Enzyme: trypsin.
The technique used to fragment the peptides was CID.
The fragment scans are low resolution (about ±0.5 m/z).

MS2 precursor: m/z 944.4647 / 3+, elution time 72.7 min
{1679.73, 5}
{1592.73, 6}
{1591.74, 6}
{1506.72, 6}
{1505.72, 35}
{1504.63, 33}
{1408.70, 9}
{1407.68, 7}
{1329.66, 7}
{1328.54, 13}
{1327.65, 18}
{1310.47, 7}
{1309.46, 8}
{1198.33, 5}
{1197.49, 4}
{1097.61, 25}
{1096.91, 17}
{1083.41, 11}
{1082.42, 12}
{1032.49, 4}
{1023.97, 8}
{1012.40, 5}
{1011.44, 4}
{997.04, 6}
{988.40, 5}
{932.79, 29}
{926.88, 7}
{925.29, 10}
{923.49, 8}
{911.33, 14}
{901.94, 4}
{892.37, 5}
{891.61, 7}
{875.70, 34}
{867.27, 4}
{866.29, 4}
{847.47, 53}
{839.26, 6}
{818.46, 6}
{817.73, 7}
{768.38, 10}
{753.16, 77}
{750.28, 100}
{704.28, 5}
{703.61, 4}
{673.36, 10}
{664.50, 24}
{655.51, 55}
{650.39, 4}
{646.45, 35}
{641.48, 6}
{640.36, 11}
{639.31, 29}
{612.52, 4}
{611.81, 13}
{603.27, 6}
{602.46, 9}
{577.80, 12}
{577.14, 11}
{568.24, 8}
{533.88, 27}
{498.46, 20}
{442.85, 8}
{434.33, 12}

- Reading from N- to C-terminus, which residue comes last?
  Arginine, R.

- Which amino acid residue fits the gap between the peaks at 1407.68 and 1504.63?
  Gap 96.95: proline (P), residue mass 97.05.

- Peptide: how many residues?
  The peptide is 25 residues long.

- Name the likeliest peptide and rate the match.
  (tmt)-ETAAAH(cam)QASSSPPIDAATAEPYGFR (confidence 90%)

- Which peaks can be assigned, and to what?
  y6-H2O = 750.28, y14++ = 753.16, y14 M+1 = 1505.72, b15++ = 875.70, y14 = 1504.63, y5 = 639.31, b8++ = 533.88, b11++ = 664.50, b7++ = 498.46, b11 = 1327.65, b20++ = 1096.91, b16++ = 911.33, b11 M+1 = 1328.54, b6++ = 434.33, y10 = 1082.42, y5 M+1 = 640.36, b9++ = 577.14, y6 = 768.38, b5 = 673.36, b4 = 602.46, b11-H2O = 1309.46, y8-NH3 = 923.49, y13 = 1407.68, b14++ = 817.73, y15 M+1 = 1592.73, b18++ = 997.04, y7 = 839.26, y15 = 1591.74, b19++ = 1032.49, y11 = 1197.49, y9 = 1011.44, b16-H2O++ = 901.94

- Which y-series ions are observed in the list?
  y5, y6, y7, y9, y10, y11, y13, y14 and y15.